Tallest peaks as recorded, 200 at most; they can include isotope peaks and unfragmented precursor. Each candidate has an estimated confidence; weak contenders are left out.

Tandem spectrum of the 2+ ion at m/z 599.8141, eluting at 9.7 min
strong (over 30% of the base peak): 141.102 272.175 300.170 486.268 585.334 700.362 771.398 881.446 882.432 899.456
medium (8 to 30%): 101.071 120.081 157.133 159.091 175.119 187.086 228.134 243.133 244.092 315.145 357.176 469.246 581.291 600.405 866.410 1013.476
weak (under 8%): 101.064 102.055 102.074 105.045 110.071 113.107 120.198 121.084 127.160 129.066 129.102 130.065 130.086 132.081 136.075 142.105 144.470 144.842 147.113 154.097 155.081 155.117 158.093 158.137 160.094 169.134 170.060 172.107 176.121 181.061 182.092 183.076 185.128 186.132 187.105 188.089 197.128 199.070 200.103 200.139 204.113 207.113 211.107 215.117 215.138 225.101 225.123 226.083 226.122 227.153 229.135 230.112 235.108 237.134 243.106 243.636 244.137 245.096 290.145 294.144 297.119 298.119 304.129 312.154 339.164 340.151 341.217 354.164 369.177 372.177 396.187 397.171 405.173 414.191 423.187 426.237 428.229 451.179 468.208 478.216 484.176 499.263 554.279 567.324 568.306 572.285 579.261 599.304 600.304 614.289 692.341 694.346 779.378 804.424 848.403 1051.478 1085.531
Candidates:
1) LWQADVPVDR (very strong, 99%)
PTMs: none; Theoretical neutral mass: 1197.6142 Da; Explained intensity: 60%; Observed mass: 1197.614 Da; Order not fixed by the main ion series: P7-V8
What each peak is: 175.119 y1; 290.145 y2; 486.268 y4; 585.334 y5; 700.362 y6; 771.398 y7; 899.456 y8; 1085.531 y9; 300.170 b2; 428.229 b3; 499.263 b4; 614.289 b5; 158.093 y1-NH3; 567.324 y5-H2O; 568.306 y5-NH3; 881.446 y8-H2O; 882.432 y8-NH3; 272.175 a2; 169.134 internal VP-CO; 172.107 internal QA-CO; 197.128 internal VP; 200.103 internal QA; 312.154 internal DVP; 315.145 internal WQ; 101.071 imm Q; 159.091 imm W; 102.074 imm Q iso1; 160.094 imm W iso1; 176.121 y1 iso1

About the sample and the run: Conditions of this sample: material: cells. Proteolysis: trypsin. Instrument | Orbitrap Fusion Lumos.